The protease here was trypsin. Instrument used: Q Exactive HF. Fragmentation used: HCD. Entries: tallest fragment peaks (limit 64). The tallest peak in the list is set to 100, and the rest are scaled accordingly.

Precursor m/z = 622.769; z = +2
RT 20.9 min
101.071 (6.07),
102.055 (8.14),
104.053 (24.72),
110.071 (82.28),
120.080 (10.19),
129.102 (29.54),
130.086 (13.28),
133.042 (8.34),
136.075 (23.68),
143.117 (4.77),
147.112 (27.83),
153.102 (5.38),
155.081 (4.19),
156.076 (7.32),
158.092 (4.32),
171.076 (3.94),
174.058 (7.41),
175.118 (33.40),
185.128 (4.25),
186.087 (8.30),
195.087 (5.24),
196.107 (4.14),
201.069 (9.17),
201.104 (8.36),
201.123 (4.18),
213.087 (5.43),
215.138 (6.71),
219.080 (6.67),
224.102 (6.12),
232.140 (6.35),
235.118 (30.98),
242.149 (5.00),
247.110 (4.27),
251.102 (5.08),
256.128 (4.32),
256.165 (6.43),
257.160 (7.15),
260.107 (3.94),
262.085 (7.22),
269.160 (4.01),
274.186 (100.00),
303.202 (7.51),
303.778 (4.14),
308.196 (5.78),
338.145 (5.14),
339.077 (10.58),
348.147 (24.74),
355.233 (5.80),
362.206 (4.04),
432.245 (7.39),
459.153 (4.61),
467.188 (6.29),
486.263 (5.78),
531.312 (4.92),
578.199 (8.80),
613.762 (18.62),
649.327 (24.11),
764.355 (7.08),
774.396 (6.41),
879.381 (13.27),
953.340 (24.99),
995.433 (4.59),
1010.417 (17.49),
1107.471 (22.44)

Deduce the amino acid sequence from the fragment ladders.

The precursor has m/z 622.769 and charge 2+, which gives a neutral mass of 1243.523 Da.

The y series is read from the C-terminus and starts from water plus a proton (19.018):
y1 175.118: +156.100 = R
y2 274.186: +99.068 = V
y4 486.263: +212.077 = perhaps D + P (order unknown)
y5 649.327: +163.064 = Y
y6 764.355: +115.028 = D
y7 879.381: +115.026 = D
y8 1010.417: +131.036 = M
y9 1107.471: +97.054 = P
MH+ exceeds the last y ion by 137.06, corresponding to H

These singly charged ions give only part of the sequence: HPMDDY{212.077}VR.

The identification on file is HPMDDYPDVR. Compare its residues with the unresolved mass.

212.077: PD, 212.080 by calculation
Its calculated mass is 1243.529 Da, and the precursor gives 1243.523.

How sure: firm
Annotated peaks:
imm M 104.05
imm H 110.07
imm Y 136.08
y1-NH3 158.09
y1 175.12
int PD 213.09
b2 235.12
y2-NH3 257.16
y2 274.19
b3-H2O 348.15
int PMDD 459.15
y4 486.26
b5-H2O 578.20
prec-H2O++ 613.76
y5 649.33
y6 764.36
y7 879.38
b8-H2O 953.34
y8 1010.42
y9 1107.47